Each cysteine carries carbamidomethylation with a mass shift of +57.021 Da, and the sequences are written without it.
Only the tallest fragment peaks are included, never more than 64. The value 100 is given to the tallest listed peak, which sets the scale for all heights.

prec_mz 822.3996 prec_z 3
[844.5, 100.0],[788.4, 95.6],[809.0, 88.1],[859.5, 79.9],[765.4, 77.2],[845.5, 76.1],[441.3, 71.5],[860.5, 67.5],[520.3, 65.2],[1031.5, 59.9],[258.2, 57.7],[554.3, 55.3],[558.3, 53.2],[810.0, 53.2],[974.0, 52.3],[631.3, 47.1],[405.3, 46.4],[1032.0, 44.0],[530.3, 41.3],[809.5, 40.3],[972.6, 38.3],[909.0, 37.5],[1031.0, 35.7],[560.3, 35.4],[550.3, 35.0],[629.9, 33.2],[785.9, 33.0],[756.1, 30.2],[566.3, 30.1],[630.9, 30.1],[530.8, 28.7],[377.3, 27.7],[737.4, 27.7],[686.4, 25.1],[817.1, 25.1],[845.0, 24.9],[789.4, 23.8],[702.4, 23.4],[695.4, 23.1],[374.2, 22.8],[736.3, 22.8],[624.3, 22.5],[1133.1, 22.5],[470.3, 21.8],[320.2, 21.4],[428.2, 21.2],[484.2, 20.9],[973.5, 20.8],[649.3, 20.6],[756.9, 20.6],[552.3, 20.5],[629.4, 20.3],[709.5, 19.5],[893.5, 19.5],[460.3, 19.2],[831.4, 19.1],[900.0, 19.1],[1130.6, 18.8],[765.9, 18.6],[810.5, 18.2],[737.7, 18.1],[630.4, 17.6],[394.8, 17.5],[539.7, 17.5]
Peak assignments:
y3: 441.3
y4: 554.3
y6: 788.4
y6 2+: 394.8
y7: 859.5
y8: 972.6
y9 2+: 530.3
y10: 1130.6
y12 2+: 629.9
y13 2+: 686.4
y15 2+: 765.4
y16 2+: 809.0
y16 3+: 539.7
y17 2+: 844.5
y18 2+: 909.0
y20 2+: 1031.0
y22 2+: 1133.1
y22 3+: 756.1
b3: 258.2
b4: 405.3
b5: 520.3
b6: 649.3
y18-H2O 2+: 900.0
b6-H2O: 631.3
b8-H2O: 831.4
a4: 377.3
y6 13C: 789.4
Assignment: SLGFDEEASGTLGAASLASFLHER, confident
PTMs: none
Molecular formula: C107H165N29O38
Calculated monoisotopic mass: 2464.1870 Da
Share of listed intensity explained: 52%
Bond coverage: 17 of 23
Protein: Carboxypeptidase S (CPS1, P27614)
Protein positions: 234-257
Taxon: Saccharomyces cerevisiae
Termini: one end was not made by the enzyme

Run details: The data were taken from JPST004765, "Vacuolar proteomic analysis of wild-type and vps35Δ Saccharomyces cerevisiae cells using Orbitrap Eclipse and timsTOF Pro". The sample comes from Saccharomyces cerevisiae. Label-free proteomics of vacuoles isolated from wild-type and vps35Δ (retromer-deficient) Saccharomyces cerevisiae BY4741 cells harvested at stationary phase. The aim is to identify retromer cargoes that accumulate on vacuoles when retromer fails and that promote vacuolar membrane curvature linked to lipid droplet degradation. Proteolysis was carried out with trypsin. Fragment tolerance: 0.5 m/z.